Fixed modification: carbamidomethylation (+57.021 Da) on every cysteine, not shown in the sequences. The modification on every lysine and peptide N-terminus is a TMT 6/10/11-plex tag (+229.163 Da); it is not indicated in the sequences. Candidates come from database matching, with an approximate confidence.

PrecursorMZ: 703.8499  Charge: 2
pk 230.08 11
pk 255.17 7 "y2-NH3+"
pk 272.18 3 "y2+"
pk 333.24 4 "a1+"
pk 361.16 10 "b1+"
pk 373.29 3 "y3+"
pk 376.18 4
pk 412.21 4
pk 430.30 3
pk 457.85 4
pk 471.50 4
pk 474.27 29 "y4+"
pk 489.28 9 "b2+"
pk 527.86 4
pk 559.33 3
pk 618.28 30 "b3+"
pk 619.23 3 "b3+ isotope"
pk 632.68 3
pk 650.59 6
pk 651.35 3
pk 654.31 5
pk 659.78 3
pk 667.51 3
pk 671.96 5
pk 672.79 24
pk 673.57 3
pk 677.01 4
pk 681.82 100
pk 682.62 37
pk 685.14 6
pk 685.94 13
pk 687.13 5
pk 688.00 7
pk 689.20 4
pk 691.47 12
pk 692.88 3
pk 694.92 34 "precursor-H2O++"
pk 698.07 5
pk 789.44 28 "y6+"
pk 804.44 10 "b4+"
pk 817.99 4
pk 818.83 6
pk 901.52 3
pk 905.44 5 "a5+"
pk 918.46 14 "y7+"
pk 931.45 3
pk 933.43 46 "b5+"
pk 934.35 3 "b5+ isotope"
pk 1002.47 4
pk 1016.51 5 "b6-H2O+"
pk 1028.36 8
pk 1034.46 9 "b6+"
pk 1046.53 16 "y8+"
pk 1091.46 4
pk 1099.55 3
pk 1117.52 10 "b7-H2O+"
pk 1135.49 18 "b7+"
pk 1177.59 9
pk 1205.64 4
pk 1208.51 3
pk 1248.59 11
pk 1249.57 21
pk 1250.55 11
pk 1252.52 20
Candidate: MQEWETTPR
Reliability: firm
Other candidates: none close
Modifications: only the fixed ones
Molecular formula: C58[13C]4H96N15[15N]O19S
Share of listed intensity explained: 43%
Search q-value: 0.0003
Organism: Homo sapiens
Stretches of unproven order: P8-R9

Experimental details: This one is from Homo sapiens. The sample: fraction: 17. Proteins were proteolysed with trypsin. MS2 spectra: CID, acquired on Orbitrap Fusion Lumos. MS2 resolution: low (0.5 m/z tolerance).